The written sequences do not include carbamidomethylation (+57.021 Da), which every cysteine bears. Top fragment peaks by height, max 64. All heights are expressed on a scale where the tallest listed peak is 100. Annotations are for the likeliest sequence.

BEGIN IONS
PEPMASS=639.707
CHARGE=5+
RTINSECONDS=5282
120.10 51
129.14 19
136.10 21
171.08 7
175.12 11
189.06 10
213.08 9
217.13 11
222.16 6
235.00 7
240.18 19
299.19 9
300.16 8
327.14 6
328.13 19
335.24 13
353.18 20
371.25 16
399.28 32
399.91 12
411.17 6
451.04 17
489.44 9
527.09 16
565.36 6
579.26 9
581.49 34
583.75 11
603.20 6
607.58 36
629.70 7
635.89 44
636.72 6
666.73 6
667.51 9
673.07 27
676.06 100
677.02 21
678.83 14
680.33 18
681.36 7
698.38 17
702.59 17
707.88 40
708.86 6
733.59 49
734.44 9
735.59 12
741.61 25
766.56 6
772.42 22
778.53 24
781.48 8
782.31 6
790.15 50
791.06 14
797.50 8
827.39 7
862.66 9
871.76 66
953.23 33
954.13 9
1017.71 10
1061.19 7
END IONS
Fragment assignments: 120.10 F immonium, 136.10 Y immonium, 175.12 y1, 240.18 b2-H2O, 353.18 b3-H2O, 371.25 b3, 399.28 y6^2, 527.09 y13^3, 565.36 b5-H2O, 581.49 b10^2 or y14^3, 607.58 y10^2, 635.89 y15^3, 676.06 y11^2, 678.83 y16^3, 680.33 b6-H2O or b17^3, 698.38 b6, 707.88 y17^3, 733.59 y12^2, 741.61 y18^3, 790.15 y13^2, 797.50 y6, 862.66 y14-H2O^2, 871.76 y14^2 or y21^3, 953.23 y15^2, 1017.71 y16^2, 1061.19 y17^2
Likeliest peptide: EKLPDDFQTSEYYLDHGMLDMVVHRR (near certain, 99%)
PTMs: none | Calculated monoisotopic mass: 3193.4961 Da | Protein: Acetyl-coenzyme A carboxylase carboxyl transferase subunit beta (accD, A0A147J3F0) | Residues: 239-264 | Order not shown by the fragments: E1-L3, P4-D6, F7-Q8, G17-D20, M21-R25

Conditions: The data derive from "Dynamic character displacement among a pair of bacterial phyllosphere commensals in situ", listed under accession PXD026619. Species in the dataset: Rhizobium sp. Leaf68 and Sphingomonas sp. Leaf257. Enzyme used for proteolysis: trypsin. Fragmentation: HCD; instrument: Orbitrap Fusion. Fragment masses are of low resolution, good to about 0.5 m/z.